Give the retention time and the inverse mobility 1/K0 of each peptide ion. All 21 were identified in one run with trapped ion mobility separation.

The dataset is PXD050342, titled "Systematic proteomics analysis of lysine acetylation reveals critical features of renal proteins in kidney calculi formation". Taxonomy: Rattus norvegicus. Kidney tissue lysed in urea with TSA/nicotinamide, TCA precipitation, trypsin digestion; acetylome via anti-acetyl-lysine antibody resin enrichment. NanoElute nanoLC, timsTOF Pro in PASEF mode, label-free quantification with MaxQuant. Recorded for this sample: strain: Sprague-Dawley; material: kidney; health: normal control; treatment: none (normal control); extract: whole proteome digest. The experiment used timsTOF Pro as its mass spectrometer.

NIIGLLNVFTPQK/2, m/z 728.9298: 80.9 min, 1/K0 1.013
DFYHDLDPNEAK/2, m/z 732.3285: 38.8 min, 1/K0 1.023
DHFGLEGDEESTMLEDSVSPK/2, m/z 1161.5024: 57.2 min, 1/K0 1.271
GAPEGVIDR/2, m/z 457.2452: 15.6 min, 1/K0 0.806
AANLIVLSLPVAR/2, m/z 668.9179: 78.6 min, 1/K0 1.056
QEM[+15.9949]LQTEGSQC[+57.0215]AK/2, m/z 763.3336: 9.0 min, 1/K0 1.046
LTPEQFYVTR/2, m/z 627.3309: 46.4 min, 1/K0 0.944
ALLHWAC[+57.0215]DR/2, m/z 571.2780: 33.1 min, 1/K0 0.937
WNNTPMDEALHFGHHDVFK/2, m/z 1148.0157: 54.1 min, 1/K0 1.242
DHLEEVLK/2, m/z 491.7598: 22.9 min, 1/K0 0.865
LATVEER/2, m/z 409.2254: 9.9 min, 1/K0 0.804
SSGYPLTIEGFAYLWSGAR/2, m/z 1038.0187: 82.5 min, 1/K0 1.213
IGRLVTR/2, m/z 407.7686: 9.9 min, 1/K0 0.799
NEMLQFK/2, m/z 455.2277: 35.6 min, 1/K0 0.811
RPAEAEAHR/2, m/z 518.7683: 4.7 min, 1/K0 0.855
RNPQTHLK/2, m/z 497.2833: 6.0 min, 1/K0 0.843
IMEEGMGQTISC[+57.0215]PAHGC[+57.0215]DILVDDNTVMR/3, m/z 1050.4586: 60.1 min, 1/K0 1.110
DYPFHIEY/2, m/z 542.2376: 64.8 min, 1/K0 0.853
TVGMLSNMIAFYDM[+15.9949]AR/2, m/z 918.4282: 80.5 min, 1/K0 1.199
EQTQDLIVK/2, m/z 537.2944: 23.6 min, 1/K0 0.905
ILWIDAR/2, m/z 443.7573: 55.9 min, 1/K0 0.833